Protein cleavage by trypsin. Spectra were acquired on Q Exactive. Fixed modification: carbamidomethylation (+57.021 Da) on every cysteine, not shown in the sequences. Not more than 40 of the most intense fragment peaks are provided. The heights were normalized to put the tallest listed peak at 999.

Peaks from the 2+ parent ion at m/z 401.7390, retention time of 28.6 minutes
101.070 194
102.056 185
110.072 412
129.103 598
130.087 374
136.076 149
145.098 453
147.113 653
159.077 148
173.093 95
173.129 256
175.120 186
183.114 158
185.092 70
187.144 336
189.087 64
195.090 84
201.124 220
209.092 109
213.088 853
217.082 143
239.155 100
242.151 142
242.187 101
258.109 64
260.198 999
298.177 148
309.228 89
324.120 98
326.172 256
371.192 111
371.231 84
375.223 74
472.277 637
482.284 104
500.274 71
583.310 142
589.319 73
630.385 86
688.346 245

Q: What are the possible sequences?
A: TALQELK (confidence 0.95)

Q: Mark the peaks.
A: y1 at 147.113; y2 at 260.198; y5 at 630.385; b2 at 173.093; y1-H2O at 129.103; y1-NH3 at 130.087; y2-H2O at 242.187; y3-H2O at 371.231; y4-NH3 at 500.274; a2 at 145.098; int. LQE at 371.192; Q immonium at 101.070; E immonium at 102.056

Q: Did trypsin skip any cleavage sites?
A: There are none.

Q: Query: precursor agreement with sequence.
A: Theoretical m/z = 401.7371, thus error = +4.8 ppm.

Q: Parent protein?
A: DJ-1/PfpI family protein (FUT82_01105, A0AAE6IWM4, Treponema phagedenis), residues 177 to 183 (other genes whose proteins hold it: 2).

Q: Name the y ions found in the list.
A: y1, y2 and y5.